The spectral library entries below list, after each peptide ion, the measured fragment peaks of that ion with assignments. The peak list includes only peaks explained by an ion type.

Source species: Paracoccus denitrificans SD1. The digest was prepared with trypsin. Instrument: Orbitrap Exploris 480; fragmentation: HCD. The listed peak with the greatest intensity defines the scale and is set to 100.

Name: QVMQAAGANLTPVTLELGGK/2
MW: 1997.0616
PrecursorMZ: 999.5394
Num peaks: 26
200.139 40 a2
210.123 7 b2-H2O
228.135 43 b2
260.105 27 int(MQ)
261.155 29 y3
331.143 18 int(MQA)
342.146 9 b3-NH3
359.173 34 b3
374.240 25 y4
469.223 8 b4-H2O
470.209 25 b4-NH3
503.282 15 y5
541.243 50 b5-NH3
558.270 22 b5
717.406 29 y7
913.536 100 y9
967.474 14 b10-NH3
990.529 17 precursor-H2O++
991.031 29 precursor-NH3++
1014.576 40 y10
1127.660 19 y11
1241.710 40 y12
1312.733 19 y13
1369.770 69 y14
1440.821 58 y15
1511.849 30 y16
Est. probability: 99%

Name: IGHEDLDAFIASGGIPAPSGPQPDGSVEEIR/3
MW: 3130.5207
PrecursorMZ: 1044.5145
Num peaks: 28
273.118 4 int(ASGG)
288.203 13 y2
499.732 4 b9++
556.277 9 b10++
591.794 4 b11++
592.293 5 b11++ isotope
635.313 9 b12++
692.329 4 b14++
734.356 97 y14++
780.355 9 b7
789.409 25 y7
818.400 81 y16++
851.393 16 b8
904.433 4 y8
998.458 56 b9
1001.489 49 y9
1111.536 35 b10
1182.564 20 b11
1226.599 18 y11
1269.597 10 b12
1283.621 12 y12
1383.650 43 b14
1467.704 38 y14
1468.715 38 y14 isotope
1496.739 38 b15
1538.738 5 y15
1635.800 100 y16
1664.838 12 b17
Est. probability: 99%

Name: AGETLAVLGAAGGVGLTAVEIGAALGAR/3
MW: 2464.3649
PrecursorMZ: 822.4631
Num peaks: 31
171.113 8 int(AV)
173.092 7 int(TA)
175.119 10 y1
229.118 8 int(VE)
254.149 8 int(GLT-H2O)
272.160 6 int(GLT)
303.177 26 y3
416.261 18 y4
454.231 9 b5-H2O
472.240 11 b5
487.299 21 y5
525.269 9 b6-H2O
543.276 23 b6
558.335 29 y6
614.346 6 a7
615.357 100 y7
624.335 16 b7-H2O
642.346 27 b7
728.441 54 y8
755.429 27 b8
812.447 8 b9
857.483 73 y9
883.488 10 b10
954.526 13 b11
956.552 52 y10
1027.591 31 y11
1068.565 7 b13
1128.637 31 y12
1167.630 6 b14
1224.647 11 b15
1298.739 26 y14
Est. probability: 99%